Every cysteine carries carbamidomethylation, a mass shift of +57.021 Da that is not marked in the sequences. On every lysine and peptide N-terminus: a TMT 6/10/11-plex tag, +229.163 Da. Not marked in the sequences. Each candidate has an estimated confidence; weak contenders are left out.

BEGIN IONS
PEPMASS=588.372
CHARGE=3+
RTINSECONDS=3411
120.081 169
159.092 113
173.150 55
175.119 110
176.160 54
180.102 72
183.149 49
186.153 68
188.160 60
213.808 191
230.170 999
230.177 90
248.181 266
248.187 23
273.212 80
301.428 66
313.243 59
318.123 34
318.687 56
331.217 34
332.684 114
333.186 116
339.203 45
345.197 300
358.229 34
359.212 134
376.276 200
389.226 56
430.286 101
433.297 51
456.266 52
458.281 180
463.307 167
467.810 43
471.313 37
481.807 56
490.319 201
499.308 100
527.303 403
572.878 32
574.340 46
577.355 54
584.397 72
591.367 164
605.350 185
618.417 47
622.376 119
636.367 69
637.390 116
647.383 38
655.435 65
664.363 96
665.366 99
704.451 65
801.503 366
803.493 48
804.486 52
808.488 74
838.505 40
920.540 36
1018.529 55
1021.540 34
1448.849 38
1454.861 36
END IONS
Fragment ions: 120.081 (Imm-F), 230.170 (whole tag), 339.203 (internal-PIQ), 345.197 (b1), 376.276 (y1), 430.286 (a2), 458.281 (b2), 463.307 (y2), 481.807 (b4++), 574.340 (y3-NH3), 577.355 (a3), 591.367 (y3), 605.350 (b3), 618.417 (internal-LFK), 704.451 (y4), 801.503 (y5)
Candidate peptides:
#1 DLFKPIQSK (0.99)
Modifications: only the fixed ones
Intensity explained: 44%
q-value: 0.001
Protein's organism: Mus musculus
Residues whose order the peaks leave open: none

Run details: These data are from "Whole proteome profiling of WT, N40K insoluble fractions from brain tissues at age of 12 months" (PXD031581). Material from Mus musculus was analysed. Experimental condition: run type: fraction series; material: hippocampus; time: 12 months of age; extract: RIPA-insoluble fraction (8 M urea, 2% SDS); tmt mix: wild type and N40K transgenic; fraction: 33. Digestion of the proteins employed trypsin. Recorded with HCD fragmentation (instrument: Q Exactive HF).